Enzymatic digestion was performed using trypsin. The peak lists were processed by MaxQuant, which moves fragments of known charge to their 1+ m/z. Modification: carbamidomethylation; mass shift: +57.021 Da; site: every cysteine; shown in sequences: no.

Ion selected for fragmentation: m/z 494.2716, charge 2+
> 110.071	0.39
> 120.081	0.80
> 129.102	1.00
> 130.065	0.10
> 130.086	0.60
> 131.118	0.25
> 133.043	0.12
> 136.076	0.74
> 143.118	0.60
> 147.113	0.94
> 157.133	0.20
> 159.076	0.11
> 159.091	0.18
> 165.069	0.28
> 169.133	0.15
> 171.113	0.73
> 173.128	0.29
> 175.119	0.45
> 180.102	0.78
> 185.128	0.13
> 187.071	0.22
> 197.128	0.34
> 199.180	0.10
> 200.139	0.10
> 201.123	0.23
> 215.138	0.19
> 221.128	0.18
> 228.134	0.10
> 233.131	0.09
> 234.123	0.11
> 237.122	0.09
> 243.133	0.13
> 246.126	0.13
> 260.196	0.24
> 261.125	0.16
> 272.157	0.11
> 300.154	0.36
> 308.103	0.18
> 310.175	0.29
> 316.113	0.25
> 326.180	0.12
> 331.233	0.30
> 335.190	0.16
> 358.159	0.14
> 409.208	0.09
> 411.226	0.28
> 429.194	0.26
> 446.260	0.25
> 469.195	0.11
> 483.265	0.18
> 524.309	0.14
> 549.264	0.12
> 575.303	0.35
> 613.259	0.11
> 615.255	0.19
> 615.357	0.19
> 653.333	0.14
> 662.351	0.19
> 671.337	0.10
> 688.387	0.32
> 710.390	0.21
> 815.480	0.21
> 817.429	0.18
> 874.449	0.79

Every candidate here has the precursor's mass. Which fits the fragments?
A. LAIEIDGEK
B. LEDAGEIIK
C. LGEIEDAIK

Choice C (LGEIEDAIK).

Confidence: 99%
Fragment matches:
m/z 129.10: y1-H2O
m/z 147.11: y1
m/z 874.45: y8
m/z 171.11: b2
m/z 143.12: a2
m/z 130.09: y1-NH3
m/z 300.15: b3
m/z 575.30: y5
m/z 688.39: y6
m/z 331.23: y3
m/z 429.19: internal-GEIE
m/z 446.26: y4
m/z 316.11: internal-EDA
m/z 260.20: y2
m/z 817.43: y7
m/z 358.16: internal-IED
m/z 272.16: a3